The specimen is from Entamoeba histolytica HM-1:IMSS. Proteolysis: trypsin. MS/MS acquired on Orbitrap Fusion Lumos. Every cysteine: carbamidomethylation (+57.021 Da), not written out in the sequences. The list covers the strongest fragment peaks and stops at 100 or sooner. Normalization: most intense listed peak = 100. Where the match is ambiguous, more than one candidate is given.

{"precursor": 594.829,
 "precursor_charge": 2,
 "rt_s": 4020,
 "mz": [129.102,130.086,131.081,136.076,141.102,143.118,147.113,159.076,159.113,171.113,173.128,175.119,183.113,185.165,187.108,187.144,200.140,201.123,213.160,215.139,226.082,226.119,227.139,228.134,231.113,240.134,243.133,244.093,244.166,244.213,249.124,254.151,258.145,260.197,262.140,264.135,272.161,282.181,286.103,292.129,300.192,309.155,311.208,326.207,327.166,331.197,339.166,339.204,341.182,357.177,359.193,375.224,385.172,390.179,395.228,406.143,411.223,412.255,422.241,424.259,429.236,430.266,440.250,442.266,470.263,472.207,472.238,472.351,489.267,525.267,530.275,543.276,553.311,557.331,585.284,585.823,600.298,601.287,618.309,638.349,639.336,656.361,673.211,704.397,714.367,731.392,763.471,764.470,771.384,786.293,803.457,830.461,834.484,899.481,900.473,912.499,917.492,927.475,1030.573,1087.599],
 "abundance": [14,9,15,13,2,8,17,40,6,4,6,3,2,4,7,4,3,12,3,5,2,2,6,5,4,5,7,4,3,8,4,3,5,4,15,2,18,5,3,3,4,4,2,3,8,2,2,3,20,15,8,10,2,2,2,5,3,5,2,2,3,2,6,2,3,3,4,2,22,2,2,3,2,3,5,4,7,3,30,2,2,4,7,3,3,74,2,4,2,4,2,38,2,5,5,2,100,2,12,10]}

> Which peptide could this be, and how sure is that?
  TGLSVLENLDK (prob. 99%)

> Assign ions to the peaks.
mz,ion
917.492,y8
731.392,y6
159.076,b2
830.461,y7
618.309,y5
489.267,y4
341.182,b4-H2O
272.161,b3
147.113,y1
262.140,y2
131.081,a2
357.177,int LEN
129.102,y1-H2O
201.123,int LS
1030.573,y9
1087.599,y10
375.224,y3
130.086,y1-NH3
359.193,b4
143.118,int GL-CO
187.108,int SV
600.298,y5-H2O
243.133,int LE
159.113,int SV-CO
440.250,b5-H2O
173.128,int LS-CO
240.134,int GLS-H2O
899.481,y8-H2O
258.145,int GLS
228.134,int NL
282.181,int LSV-H2O
215.139,int LE-CO
900.473,y8-NH3
244.093,int EN
300.192,int LSV
472.238,y4-NH3
171.113,int GL
585.823,parent-H2O 2+
185.165,int VL-CO
429.236,int SVLE
472.207,int ENLD
601.287,y5-NH3
470.263,int LENL
213.160,int VL
254.151,b3-H2O
244.166,a3
714.367,y6-NH3
200.140,int NL-CO
183.113,int LS-H2O
339.166,int LEN-H2O
331.197,a4
226.082,int EN-H2O

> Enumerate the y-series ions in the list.
y1, y2, y3, y4, y5, y6, y7, y8, y9 and y10.